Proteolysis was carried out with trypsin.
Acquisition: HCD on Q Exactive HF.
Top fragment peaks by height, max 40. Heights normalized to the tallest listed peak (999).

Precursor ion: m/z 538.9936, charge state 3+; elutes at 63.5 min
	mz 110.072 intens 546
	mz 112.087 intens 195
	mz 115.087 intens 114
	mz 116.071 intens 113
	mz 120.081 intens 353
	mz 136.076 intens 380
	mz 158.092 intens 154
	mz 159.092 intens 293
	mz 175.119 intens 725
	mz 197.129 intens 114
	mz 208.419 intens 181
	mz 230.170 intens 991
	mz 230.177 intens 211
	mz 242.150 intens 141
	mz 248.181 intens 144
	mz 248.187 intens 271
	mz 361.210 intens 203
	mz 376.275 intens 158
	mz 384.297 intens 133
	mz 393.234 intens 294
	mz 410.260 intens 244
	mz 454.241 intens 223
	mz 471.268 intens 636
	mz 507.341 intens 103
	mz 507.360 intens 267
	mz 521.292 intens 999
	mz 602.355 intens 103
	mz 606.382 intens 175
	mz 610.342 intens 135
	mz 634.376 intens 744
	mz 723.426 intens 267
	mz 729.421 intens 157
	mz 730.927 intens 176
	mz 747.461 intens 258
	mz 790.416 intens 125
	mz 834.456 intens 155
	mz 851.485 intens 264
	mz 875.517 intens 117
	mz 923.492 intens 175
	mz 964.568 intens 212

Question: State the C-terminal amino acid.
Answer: R = arginine.

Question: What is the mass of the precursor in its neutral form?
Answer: 1613.959 Da = 3 × (m/z − 1.00728).

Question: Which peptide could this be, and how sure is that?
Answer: (tmt)-YQLLQLRPAQR 99%

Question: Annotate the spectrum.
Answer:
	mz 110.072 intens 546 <?>
	mz 112.087 intens 195 <imm. R-17>
	mz 115.087 intens 114 <?>
	mz 116.071 intens 113 <?>
	mz 120.081 intens 353 <?>
	mz 136.076 intens 380 <imm. Y>
	mz 158.092 intens 154 <y(1)-17>
	mz 159.092 intens 293 <?>
	mz 175.119 intens 725 <y(1)>
	mz 197.129 intens 114 <?>
	mz 208.419 intens 181 <?>
	mz 230.170 intens 991 <intact tag>
	mz 230.177 intens 211 <?>
	mz 242.150 intens 141 <internal QL>
	mz 248.181 intens 144 <?>
	mz 248.187 intens 271 <?>
	mz 361.210 intens 203 <?>
	mz 376.275 intens 158 <?>
	mz 384.297 intens 133 <?>
	mz 393.234 intens 294 <b(1)>
	mz 410.260 intens 244 <?>
	mz 454.241 intens 223 <y(4)-17>
	mz 471.268 intens 636 <y(4)>
	mz 507.341 intens 103 <?>
	mz 507.360 intens 267 <?>
	mz 521.292 intens 999 <b(2)>
	mz 602.355 intens 103 <?>
	mz 606.382 intens 175 <a(3)>
	mz 610.342 intens 135 <y(5)-17>
	mz 634.376 intens 744 <b(3)>
	mz 723.426 intens 267 <y(6)-17>
	mz 729.421 intens 157 <?>
	mz 730.927 intens 176 <?>
	mz 747.461 intens 258 <b(4)>
	mz 790.416 intens 125 <?>
	mz 834.456 intens 155 <?>
	mz 851.485 intens 264 <y(7)-17>
	mz 875.517 intens 117 <b(5)>
	mz 923.492 intens 175 <?>
	mz 964.568 intens 212 <y(8)-17>

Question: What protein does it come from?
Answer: N-alpha-acetyltransferase 15, NatA auxiliary subunit (NAA15, Q9BXJ9), residues 138 to 148.

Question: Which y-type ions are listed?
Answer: y1 and y4.

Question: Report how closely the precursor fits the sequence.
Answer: Calculation gives m/z 538.9929, hence an error of +1.3 ppm.